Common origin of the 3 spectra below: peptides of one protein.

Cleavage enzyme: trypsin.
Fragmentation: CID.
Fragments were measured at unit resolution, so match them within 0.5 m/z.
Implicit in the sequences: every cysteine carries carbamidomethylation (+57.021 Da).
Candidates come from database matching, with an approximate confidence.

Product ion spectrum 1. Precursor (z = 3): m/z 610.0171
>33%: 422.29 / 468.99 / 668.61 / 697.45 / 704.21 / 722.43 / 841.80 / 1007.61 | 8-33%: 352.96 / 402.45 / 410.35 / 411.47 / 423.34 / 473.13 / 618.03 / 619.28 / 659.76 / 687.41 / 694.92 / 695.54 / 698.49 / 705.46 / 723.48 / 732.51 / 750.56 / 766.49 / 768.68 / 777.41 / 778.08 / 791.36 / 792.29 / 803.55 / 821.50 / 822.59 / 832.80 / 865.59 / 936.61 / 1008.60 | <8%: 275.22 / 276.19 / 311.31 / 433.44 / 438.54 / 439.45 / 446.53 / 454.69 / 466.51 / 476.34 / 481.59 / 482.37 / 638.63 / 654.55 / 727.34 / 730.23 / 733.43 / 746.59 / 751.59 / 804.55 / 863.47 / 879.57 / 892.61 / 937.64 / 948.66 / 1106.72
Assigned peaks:
- 275.22: y2
- 422.29: y3
- 423.34: y3 isotope
- 433.44: b8++
- 468.99: b9++
- 476.34: y4-NH3
- 618.03: b12++
- 668.61: b13++
- 694.92: b14-H2O++
- 697.45: b6
- 698.49: b6 isotope
- 704.21: b14++
- 722.43: y6
- 723.48: y6 isotope
- 766.49: a7
- 768.68: b15-H2O++
- 777.41: b15++ or b7-NH3
- 803.55: y7-H2O
- 821.50: y7
- 822.59: y7 isotope
- 841.80: b16++
- 865.59: b8
- 892.61: y8
- 936.61: b9
- 937.64: b9 isotope
- 1007.61: b10
- 1008.60: b10 isotope
- 1106.72: b11
Likeliest peptide: KLNIEVPAAAVQTAFQK
ID confidence: 99%

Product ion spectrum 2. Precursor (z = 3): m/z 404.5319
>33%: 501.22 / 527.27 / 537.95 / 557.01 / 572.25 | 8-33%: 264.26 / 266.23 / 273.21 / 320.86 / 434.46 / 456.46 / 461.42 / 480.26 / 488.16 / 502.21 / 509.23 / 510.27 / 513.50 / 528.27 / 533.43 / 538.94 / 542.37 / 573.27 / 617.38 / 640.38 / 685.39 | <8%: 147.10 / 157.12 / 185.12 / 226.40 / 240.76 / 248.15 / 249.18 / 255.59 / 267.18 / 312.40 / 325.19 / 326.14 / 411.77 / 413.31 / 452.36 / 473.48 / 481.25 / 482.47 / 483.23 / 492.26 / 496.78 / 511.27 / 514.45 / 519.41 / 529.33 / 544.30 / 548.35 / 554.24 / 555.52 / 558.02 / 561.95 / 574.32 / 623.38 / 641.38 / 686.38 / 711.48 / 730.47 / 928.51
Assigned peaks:
- 147.10: y1
- 264.26: y4++
- 266.23: y2-H2O
- 273.21: a2
- 320.86: y5++
- 413.31: y3
- 456.46: y8++
- 501.22: b4
- 502.21: b4 isotope
- 509.23: y4-H2O
- 510.27: y4-NH3
- 511.27: y4-NH3 isotope
- 527.27: y4
- 528.27: y4 isotope
- 533.43: b9++
- 537.95: y9++
- 554.24: b5-H2O
- 572.25: b5
- 573.27: b5 isotope
- 640.38: y5
- 641.38: y5 isotope
- 685.39: b6
- 686.38: b6 isotope
- 711.48: y6
- 928.51: b8
Likeliest peptide: HYAEALNEHK
ID confidence: 99%

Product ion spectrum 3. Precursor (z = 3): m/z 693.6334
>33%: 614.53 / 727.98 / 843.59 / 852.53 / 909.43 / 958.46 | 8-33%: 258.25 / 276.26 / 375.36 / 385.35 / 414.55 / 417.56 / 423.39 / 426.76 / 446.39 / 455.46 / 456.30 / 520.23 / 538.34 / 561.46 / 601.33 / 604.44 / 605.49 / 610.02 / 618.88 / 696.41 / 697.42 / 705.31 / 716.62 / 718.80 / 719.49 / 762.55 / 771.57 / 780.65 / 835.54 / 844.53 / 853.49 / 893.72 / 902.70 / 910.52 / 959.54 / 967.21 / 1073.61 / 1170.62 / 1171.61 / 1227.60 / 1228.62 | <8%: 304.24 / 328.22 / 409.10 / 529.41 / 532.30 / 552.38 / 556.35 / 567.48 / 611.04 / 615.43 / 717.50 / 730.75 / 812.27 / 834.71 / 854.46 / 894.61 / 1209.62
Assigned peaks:
- 258.25: y2-H2O
- 276.26: y2
- 304.24: b2
- 375.36: y3
- 426.76: b7++
- 455.46: b8++
- 520.23: b4
- 538.34: y4
- 552.38: b10-H2O++
- 561.46: b10++
- 605.49: y11-H2O++
- 610.02: b11-H2O++
- 614.53: y11++
- 618.88: b11++
- 696.41: y6
- 697.42: y6 isotope
- 705.31: b6
- 716.62: y13++
- 718.80: b13-H2O++
- 727.98: b13++
- 762.55: b14-H2O++
- 771.57: b14++ or y14-H2O++
- 780.65: y14++
- 843.59: y7
- 844.53: y7 isotope
- 852.53: b7
- 853.49: b7 isotope
- 902.70: b16++
- 909.43: b8
- 910.52: b8 isotope
- 958.46: y8
- 959.54: y8 isotope
- 967.21: b17++
- 1073.61: y9
- 1170.62: y10
- 1171.61: y10 isotope
- 1209.62: y11-H2O
- 1227.60: y11
- 1228.62: y11 isotope
Likeliest peptide: RM(+15.99)SEQGM(+15.99)GPDDFASYVEK
ID confidence: 99%

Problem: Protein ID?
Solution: Trigger factor (tig, Q6MH01, Bdellovibrio bacteriovorus).

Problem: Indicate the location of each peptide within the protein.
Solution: KLNIEVPAAAVQTAFQK (14-30), HYAEALNEHK (74-83), RMSEQGMGPDDFASYVEK (322-339).

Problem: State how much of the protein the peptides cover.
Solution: The peptides cover 45 of the 437 residues, i.e. 10%.